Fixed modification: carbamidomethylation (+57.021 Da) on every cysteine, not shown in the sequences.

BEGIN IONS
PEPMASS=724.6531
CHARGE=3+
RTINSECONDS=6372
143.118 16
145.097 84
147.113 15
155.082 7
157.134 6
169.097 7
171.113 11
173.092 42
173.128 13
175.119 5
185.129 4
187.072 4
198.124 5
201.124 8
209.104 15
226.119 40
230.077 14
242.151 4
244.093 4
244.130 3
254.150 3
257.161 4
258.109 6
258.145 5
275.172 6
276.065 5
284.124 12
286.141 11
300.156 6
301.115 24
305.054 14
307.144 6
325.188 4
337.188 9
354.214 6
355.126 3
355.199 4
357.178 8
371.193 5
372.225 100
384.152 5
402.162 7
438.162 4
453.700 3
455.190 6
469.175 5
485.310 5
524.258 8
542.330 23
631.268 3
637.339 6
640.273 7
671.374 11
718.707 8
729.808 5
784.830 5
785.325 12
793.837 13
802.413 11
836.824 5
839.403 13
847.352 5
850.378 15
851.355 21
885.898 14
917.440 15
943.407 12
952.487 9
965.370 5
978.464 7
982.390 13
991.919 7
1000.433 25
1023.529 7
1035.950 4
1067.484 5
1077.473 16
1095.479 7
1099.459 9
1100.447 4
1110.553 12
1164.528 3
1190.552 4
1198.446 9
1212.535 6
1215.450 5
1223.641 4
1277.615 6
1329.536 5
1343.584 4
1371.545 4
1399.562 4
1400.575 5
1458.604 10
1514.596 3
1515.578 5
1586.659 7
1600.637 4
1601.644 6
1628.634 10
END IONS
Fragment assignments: y1 +K (147.113), y2 +Q (275.172), y3 +P (372.225), y4 +L (485.310), y5 +G (542.330), y6 +E (671.374), y7 +M (802.413), y8 +D (917.440), y9 +C (1077.473), y10 +L (1190.552), y12 +D[+21.9819]M (1458.604), y12 2+ (729.808), y13 +Q (1586.659), y13 2+ (793.837), y14 2+ +I (850.378), y15 2+ +A (885.898), y16 2+ +D (943.407), y17 2+ +N (1000.433), y18 2+ +A (1035.950), b2 +TA (173.092), b4 +ND (402.162), b8 (851.355), b9 +M (982.390), b10 +L (1095.479), y2-H2O (257.161), y2-NH3 (258.145), y3-H2O (354.214), y3-NH3 (355.199), y13-H2O 2+ (784.830), y13-NH3 2+ (785.325), y17-NH3 2+ (991.919), b2-H2O (155.082), b4-H2O (384.152), b5-H2O (455.190), b9-NH3 (965.370), a2 (145.097), a10 (1067.484), internal-GL-CO (143.118), internal-AI-CO (157.134), internal-GL (171.113), internal-AI (185.129), internal-DA (187.072), internal-PQ-CO (198.124), internal-PQ (226.119), internal-ND (230.077), internal-IQ (242.151), internal-CD (276.065), internal-DAI (300.156), internal-AND (301.115)
Top hit: TANDAIQDMLCDMEGLPQK with a sodium ion in place of a proton (+21.982 Da) (unlocalised)
Certainty: highly likely, 90%
Other possibilities: -
Taxon: Mus musculus
Neutral mass: 2170.937 Da

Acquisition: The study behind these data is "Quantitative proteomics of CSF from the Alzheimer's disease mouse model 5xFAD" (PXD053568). The sample comes from Mus musculus. The study tests how amyloid pathology in the 5xFAD Alzheimer's disease mouse model changes the cerebrospinal fluid proteome, using an improved CSF collection method. CSF from 7-month-old 5xFAD mice and wild-type littermates (n = 5 each) was analysed by label-free LC-MS/MS with both data-dependent and data-independent acquisition. Conditions of this sample: material: cerebrospinal fluid. Enzyme used for proteolysis: trypsin. The measurements used Q Exactive HF as the mass spectrometer and HCD for fragmentation.